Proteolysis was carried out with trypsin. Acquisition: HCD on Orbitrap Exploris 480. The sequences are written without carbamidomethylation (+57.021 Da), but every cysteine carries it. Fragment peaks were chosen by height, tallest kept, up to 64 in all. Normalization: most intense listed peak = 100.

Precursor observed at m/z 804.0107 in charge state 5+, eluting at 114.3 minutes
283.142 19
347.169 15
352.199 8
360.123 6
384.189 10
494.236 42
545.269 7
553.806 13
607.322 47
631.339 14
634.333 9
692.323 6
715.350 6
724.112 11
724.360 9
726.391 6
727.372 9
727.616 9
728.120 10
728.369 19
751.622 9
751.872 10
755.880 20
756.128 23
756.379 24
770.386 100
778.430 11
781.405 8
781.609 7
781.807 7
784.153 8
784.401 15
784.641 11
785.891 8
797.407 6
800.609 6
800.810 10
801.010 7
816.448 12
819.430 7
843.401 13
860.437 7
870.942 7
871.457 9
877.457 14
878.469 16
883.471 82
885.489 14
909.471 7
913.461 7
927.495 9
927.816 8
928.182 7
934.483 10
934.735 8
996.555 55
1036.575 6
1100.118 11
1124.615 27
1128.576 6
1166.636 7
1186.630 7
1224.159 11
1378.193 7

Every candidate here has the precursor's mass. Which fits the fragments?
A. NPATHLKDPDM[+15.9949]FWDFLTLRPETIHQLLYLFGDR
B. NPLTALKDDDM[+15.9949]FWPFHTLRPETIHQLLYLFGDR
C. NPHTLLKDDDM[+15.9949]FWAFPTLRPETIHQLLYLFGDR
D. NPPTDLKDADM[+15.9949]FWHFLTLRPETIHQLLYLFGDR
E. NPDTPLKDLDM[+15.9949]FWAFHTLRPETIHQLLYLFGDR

A

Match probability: 99%
Ions assigned:
mz,ion
283.142,b3
347.169,y3
352.199,THL internal
360.123,PDM[+15.9949] internal
384.189,b4
494.236,y4
545.269,b10++
553.806,y9-H2O++
607.322,y5
631.339,y10++
634.333,b6
692.323,b12++
770.386,y6
800.609,p-NH3^5
800.810,p-NH3^5 13C
801.010,p-NH3^5 13C2
816.448,y20+++
860.437,b8-NH3
877.457,b8
878.469,y21+++
883.471,y7
927.495,y22+++
996.555,y8
1036.575,y17++
1124.615,y9
1166.636,y19++
1224.159,y20++
1378.193,b23++